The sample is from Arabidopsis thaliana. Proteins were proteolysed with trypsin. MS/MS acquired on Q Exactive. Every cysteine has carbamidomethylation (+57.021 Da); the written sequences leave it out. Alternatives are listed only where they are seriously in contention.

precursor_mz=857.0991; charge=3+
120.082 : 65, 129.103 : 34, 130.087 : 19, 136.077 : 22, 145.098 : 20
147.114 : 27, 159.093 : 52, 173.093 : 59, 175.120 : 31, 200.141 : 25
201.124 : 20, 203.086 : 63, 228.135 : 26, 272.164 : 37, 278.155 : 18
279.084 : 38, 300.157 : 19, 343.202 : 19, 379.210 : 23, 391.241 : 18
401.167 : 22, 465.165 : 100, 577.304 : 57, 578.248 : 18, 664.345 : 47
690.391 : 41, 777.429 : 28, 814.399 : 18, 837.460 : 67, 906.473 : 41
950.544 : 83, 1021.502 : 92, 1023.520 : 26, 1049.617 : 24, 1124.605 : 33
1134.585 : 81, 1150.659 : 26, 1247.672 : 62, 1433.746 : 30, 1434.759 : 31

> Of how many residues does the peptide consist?
The peptide is 25 residues long.

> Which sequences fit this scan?
TAVAQDDISGDGTTSTVIFIGELMK
Conf.: high, 99%

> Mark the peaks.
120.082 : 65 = F immonium, 129.103 : 34 = y1-H2O, 130.087 : 19 = y1-NH3, 136.077 : 22 = ?, 145.098 : 20 = a2
147.114 : 27 = y1, 159.093 : 52 = ?, 173.093 : 59 = b2, 175.120 : 31 = ?, 200.141 : 25 = ?
201.124 : 20 = ?, 203.086 : 63 = ?, 228.135 : 26 = ?, 272.164 : 37 = b3, 278.155 : 18 = y2
279.084 : 38 = ?, 300.157 : 19 = internal IGE, 343.202 : 19 = b4, 379.210 : 23 = ?, 391.241 : 18 = y3
401.167 : 22 = ?, 465.165 : 100 = ?, 577.304 : 57 = y5, 578.248 : 18 = ?, 664.345 : 47 = ?
690.391 : 41 = y6, 777.429 : 28 = ?, 814.399 : 18 = b8, 837.460 : 67 = y7, 906.473 : 41 = ?
950.544 : 83 = y8, 1021.502 : 92 = ?, 1023.520 : 26 = ?, 1049.617 : 24 = y9, 1124.605 : 33 = ?
1134.585 : 81 = ?, 1150.659 : 26 = y10, 1247.672 : 62 = ?, 1433.746 : 30 = ?, 1434.759 : 31 = ?

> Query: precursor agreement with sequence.
Referenced to the computed m/z of 857.0949, the error is +4.9 ppm.